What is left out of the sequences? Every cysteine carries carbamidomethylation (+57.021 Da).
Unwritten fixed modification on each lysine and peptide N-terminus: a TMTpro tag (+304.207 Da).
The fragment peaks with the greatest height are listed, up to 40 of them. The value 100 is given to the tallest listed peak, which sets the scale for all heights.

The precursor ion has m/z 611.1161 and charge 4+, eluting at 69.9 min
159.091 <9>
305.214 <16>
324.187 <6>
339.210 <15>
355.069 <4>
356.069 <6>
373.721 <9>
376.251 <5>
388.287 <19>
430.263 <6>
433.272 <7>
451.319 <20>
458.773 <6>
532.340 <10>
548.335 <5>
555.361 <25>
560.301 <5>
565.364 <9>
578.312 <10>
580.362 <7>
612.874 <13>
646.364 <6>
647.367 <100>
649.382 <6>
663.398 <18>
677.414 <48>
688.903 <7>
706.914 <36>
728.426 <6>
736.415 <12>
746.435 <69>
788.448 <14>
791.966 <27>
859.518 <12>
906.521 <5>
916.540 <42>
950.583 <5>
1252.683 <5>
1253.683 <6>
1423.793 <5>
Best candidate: AGVDVLGISTDKPEK
Probability correct: 0.99
Close rivals: nothing close
Modified residues: only the fixed ones
Elemental formula: C90[13C]21H188N20[15N]6O33
Calculated mass: 2440.4359 Da
Error: -0.2 ppm
Observed mass: 2440.435 Da
Order not shown by the fragments: none
Peak annotations:
159.091 <9> = ?
305.214 <16> = tag ion
324.187 <6> = ?
339.210 <15> = y3(2+)
355.069 <4> = ?
356.069 <6> = ?
373.721 <9> = ?
376.251 <5> = b1
388.287 <19> = ?
430.263 <6> = ?
433.272 <7> = b2
451.319 <20> = y1
458.773 <6> = ?
532.340 <10> = b3
548.335 <5> = internal DK
555.361 <25> = y4(2+)
560.301 <5> = ?
565.364 <9> = ?
578.312 <10> = ?
580.362 <7> = y2
612.874 <13> = y5(2+)
646.364 <6> = ?
647.367 <100> = b4
649.382 <6> = internal TDK
663.398 <18> = y6(2+)
677.414 <48> = y3
688.903 <7> = ?
706.914 <36> = y7(2+)
728.426 <6> = b5-18
736.415 <12> = internal STDK
746.435 <69> = b5
788.448 <14> = ?
791.966 <27> = y9(2+)
859.518 <12> = b6
906.521 <5> = ?
916.540 <42> = b7
950.583 <5> = ?
1252.683 <5> = ?
1253.683 <6> = ?
1423.793 <5> = ?

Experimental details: Proteins were proteolysed with trypsin. Spectra from Orbitrap Fusion Lumos.